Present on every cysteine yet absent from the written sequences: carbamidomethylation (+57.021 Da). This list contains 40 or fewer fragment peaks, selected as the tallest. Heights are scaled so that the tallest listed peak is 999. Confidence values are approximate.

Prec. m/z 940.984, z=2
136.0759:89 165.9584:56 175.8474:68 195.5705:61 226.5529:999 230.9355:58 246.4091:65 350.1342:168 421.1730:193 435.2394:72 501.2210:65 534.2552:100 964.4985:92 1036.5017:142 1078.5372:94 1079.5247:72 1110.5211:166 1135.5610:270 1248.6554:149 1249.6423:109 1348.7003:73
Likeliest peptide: SFDAIVIGGGPGGYVCAIK, probability 90%
PTMs: only the fixed ones | Molecular formula: C85H133N21O25S | Intensity explained: 37% | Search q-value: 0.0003 | Neutral mass: 1879.953 Da | Stretches of unproven order: S1-D3, P11-K19
Peak assignments:
m/z 136.0759: Imm-Y
m/z 350.1342: b3
m/z 421.1730: b4
m/z 534.2552: b5
m/z 964.4985: y9
m/z 1078.5372: y11
m/z 1135.5610: y12
m/z 1248.6554: y13

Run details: The sample was taken from Fervidobacterium gondwanense DSM 13020. Proteins extracted by bead-beating, short SDS-PAGE migration, single band excised, cysteine alkylation, trypsin digestion; peptides analysed on Orbitrap Exploris 480 in data-dependent mode; spectral counting quantification. Sample details: strain: DSM 13020; genome: CP126501. Digestion was done with trypsin. MS/MS acquired on Orbitrap Exploris 480.